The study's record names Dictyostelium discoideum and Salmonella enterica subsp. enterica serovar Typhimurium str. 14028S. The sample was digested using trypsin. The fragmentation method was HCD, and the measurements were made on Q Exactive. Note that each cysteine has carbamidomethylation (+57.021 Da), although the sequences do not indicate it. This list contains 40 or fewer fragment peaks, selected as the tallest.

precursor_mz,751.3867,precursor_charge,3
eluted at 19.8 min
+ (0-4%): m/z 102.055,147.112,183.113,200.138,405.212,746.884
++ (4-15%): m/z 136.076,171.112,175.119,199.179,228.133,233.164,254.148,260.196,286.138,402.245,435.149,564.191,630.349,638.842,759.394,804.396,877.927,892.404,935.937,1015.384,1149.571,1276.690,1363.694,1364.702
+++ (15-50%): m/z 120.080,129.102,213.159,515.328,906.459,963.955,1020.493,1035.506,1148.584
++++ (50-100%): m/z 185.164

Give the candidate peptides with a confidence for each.
VIIGDFDESKLEFEDINLR
Conf.: very strong

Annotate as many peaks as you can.
y1 (175.12); y3 (402.25); y4 (515.33); y5 (630.35); y6 (759.39); y7 (906.46); y8 (1035.51); y9 (1148.58); y10 (1276.69); y10++ (638.84); y12++ (746.88); y13++ (804.40); y14++ (877.93); y16++ (963.96); y17++ (1020.49); b2 (213.16); a2 (185.16); internal-IG (171.11); internal-IN-CO (200.14); internal-IN (228.13); internal-IGD (286.14); internal-GDFD (435.15); Imm-E (102.06); Imm-F (120.08)

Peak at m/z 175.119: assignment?
That peak, m/z 175.119, is y1: the last residue (R), charge 1+.